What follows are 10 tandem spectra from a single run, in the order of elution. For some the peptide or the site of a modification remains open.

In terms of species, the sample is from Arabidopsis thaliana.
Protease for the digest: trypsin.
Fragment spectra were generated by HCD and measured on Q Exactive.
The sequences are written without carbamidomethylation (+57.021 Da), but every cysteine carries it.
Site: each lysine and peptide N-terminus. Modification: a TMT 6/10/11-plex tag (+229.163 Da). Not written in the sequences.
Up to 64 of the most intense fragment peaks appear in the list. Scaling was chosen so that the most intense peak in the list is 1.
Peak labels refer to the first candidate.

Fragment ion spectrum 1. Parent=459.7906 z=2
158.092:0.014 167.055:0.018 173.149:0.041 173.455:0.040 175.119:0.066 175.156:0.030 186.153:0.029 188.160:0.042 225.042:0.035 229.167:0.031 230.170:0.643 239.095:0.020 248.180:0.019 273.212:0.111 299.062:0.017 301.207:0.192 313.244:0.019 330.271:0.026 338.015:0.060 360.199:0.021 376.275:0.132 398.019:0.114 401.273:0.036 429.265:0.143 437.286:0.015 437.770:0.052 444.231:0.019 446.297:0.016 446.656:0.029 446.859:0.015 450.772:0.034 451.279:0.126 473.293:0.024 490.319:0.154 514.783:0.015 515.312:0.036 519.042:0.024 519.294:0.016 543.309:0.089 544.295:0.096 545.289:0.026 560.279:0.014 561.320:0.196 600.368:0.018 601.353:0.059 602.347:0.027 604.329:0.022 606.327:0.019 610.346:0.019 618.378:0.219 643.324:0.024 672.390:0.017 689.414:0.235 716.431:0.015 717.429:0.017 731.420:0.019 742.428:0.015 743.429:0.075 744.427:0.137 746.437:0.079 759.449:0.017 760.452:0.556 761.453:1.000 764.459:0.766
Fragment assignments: no assignments
Best candidate: not identified

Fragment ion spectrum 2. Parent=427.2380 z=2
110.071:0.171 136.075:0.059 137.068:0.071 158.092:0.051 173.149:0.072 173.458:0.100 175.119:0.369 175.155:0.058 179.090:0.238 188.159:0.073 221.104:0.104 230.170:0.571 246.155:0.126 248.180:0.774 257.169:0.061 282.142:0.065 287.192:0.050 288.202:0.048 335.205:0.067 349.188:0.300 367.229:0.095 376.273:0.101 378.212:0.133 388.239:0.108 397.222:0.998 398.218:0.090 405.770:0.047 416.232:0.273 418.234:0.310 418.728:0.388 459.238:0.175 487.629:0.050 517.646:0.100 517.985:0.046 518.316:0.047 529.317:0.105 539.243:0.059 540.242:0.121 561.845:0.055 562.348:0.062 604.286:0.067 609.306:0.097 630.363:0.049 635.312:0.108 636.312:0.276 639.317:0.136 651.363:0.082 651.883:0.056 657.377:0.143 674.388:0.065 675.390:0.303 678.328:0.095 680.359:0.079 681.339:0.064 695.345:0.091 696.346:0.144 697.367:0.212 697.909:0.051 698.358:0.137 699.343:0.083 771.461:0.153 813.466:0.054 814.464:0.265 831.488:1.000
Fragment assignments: no assignments
Best candidate: no confident match

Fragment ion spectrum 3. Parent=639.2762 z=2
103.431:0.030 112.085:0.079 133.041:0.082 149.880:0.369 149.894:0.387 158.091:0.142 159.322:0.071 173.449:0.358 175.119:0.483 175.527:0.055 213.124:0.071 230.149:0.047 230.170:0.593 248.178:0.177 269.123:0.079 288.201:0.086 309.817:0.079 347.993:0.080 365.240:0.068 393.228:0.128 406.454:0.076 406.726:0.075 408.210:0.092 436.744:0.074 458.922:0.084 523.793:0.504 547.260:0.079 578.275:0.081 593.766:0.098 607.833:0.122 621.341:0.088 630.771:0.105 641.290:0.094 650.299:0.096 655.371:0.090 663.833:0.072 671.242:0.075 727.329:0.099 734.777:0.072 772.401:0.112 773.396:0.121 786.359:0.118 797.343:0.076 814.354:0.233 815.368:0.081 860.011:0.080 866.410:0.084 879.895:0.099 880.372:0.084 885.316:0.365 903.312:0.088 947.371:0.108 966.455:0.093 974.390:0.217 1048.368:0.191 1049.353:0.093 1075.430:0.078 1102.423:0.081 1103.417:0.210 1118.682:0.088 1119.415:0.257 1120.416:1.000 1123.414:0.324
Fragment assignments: [(175.119, "y1"), (885.316, "y7"), (393.228, "b1"), (727.329, "b4"), (814.354, "b5"), (974.390, "b6"), (1103.417, "b7"), (158.091, "y1-NH3"), (365.240, "a1"), (786.359, "a5"), (1075.430, "a7"), (630.771, "prec-NH3^2"), (112.085, "Imm-R-NH3"), (133.041, "Imm-C(cam)"), (230.170, "tag ion")]
Best candidate: YSCSSCER (possible)

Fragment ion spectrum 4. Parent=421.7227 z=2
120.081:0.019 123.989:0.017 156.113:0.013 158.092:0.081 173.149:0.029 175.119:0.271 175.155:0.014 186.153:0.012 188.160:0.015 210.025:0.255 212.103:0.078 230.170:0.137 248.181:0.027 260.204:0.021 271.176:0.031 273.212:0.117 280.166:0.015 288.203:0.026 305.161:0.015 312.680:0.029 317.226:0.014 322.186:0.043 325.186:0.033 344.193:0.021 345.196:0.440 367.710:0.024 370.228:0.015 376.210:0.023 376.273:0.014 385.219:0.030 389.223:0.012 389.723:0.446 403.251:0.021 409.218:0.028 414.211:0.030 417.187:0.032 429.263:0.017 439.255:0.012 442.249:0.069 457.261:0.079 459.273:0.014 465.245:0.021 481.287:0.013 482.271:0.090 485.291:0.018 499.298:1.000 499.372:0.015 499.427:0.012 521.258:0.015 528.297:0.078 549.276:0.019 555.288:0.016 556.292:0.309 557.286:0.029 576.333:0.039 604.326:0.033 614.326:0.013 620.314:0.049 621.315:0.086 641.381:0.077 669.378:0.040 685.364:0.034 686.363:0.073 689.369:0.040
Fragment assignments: no assignments
Best candidate: unassigned

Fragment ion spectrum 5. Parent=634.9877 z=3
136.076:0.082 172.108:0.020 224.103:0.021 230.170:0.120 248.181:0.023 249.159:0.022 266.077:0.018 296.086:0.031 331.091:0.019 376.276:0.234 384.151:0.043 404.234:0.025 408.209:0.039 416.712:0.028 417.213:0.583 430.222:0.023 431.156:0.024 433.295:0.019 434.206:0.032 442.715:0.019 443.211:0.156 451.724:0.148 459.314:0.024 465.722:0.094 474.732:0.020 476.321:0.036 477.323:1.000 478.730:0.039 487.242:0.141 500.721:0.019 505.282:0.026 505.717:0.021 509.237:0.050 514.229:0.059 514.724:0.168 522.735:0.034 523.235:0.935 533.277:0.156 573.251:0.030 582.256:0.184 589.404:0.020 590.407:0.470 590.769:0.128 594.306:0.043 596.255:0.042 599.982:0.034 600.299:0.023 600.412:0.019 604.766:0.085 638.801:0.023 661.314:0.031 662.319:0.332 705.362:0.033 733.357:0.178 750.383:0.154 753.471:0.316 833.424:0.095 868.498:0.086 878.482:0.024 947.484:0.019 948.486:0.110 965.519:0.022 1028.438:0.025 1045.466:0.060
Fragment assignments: no assignments
Best candidate: no reliable match

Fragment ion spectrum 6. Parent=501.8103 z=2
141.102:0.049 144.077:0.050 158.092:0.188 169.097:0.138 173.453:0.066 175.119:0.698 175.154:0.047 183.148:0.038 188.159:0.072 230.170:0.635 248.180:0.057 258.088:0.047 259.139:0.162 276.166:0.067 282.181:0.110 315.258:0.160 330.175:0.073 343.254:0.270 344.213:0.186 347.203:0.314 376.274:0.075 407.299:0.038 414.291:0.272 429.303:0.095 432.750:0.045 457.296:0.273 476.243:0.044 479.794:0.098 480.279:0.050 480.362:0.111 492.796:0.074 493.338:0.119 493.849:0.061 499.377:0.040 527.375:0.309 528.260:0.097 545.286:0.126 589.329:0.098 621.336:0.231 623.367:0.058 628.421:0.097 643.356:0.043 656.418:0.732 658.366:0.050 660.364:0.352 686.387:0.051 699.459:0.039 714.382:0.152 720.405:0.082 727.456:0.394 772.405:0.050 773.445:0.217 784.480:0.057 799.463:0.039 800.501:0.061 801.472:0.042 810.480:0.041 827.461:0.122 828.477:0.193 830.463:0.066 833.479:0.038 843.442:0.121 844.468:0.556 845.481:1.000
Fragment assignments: [(175.119, "y1"), (276.166, "y2"), (347.203, "y3"), (476.243, "y4"), (589.329, "y5"), (660.364, "y6"), (343.254, "b1"), (414.291, "b2"), (527.375, "b3"), (656.418, "b4"), (727.456, "b5"), (158.092, "y1-NH3"), (259.139, "y2-NH3"), (330.175, "y3-NH3"), (315.258, "a1"), (499.377, "a3"), (628.421, "a4"), (699.459, "a5"), (230.170, "tag ion")]
Best candidate: LALEATR (probable)
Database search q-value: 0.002

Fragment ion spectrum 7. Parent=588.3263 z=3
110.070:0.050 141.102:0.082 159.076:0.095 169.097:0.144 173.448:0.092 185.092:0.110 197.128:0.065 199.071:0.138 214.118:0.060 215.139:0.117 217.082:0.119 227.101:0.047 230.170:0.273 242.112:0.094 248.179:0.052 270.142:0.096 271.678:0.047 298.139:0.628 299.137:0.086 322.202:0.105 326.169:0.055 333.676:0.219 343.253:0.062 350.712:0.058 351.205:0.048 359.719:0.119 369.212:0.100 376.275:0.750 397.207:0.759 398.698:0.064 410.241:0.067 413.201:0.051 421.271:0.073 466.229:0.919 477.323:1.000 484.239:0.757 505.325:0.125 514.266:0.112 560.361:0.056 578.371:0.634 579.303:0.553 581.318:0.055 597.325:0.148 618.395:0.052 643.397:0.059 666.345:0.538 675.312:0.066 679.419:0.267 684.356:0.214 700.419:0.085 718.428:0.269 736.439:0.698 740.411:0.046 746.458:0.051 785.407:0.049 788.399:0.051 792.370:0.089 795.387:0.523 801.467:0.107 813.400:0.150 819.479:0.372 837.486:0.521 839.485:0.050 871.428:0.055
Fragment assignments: no assignments
Best candidate: none found

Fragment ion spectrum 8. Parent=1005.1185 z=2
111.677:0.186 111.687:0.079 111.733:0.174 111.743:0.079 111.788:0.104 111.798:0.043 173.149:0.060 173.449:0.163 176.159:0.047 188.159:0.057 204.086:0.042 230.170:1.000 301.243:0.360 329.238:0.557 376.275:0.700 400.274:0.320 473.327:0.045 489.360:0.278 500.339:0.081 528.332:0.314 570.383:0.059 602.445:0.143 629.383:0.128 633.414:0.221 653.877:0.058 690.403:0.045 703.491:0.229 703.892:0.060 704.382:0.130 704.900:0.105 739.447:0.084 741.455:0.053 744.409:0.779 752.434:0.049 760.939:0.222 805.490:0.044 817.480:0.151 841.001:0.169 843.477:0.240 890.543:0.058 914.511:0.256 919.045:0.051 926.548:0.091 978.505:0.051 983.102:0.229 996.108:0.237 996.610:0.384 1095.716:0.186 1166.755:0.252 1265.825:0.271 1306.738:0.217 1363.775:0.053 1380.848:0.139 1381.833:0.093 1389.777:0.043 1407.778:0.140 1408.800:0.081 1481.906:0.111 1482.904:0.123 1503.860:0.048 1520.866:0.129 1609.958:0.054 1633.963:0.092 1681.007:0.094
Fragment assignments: no assignments
Best candidate: unknown

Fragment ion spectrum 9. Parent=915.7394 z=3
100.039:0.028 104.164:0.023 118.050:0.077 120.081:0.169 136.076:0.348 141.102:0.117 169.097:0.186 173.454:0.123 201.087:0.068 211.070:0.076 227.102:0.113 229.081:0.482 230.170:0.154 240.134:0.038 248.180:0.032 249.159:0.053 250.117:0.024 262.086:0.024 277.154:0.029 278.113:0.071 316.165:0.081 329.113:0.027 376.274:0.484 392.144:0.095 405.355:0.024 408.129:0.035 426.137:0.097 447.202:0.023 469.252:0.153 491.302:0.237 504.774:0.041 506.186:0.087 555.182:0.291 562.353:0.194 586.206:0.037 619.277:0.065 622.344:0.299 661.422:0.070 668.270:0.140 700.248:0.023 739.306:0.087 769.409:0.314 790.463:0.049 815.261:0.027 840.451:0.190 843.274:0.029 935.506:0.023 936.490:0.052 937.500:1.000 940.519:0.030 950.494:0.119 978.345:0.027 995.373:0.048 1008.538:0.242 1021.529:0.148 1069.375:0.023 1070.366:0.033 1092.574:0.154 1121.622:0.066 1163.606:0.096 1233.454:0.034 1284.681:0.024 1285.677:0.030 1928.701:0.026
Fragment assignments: no assignments
Best candidate: unknown

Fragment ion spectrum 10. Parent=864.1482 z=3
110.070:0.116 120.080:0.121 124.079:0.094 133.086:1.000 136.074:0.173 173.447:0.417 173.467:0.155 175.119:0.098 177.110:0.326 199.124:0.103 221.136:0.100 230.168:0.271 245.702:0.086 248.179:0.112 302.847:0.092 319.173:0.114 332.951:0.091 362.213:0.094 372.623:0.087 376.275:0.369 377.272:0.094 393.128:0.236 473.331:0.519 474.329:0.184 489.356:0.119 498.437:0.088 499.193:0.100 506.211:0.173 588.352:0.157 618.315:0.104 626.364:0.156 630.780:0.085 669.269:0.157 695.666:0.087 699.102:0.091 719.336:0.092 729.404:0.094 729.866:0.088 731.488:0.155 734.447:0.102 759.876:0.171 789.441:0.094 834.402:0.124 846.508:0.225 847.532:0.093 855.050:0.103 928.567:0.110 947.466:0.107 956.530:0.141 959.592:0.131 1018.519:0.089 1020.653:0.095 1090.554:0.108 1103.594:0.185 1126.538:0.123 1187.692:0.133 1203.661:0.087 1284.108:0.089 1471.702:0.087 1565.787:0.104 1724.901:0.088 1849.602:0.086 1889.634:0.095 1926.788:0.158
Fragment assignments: [(376.275, "y1"), (489.356, "y2"), (731.488, "y4"), (846.508, "y5"), (959.592, "y6"), (1187.692, "y8"), (729.404, "b6"), (956.530, "b8"), (1103.594, "b9"), (759.876, "b12^2"), (110.070, "Imm-H"), (120.080, "Imm-F"), (136.074, "Imm-Y"), (230.168, "tag ion")]
Best candidate: GVSQAGVQFYHDLIDELIK (confident)
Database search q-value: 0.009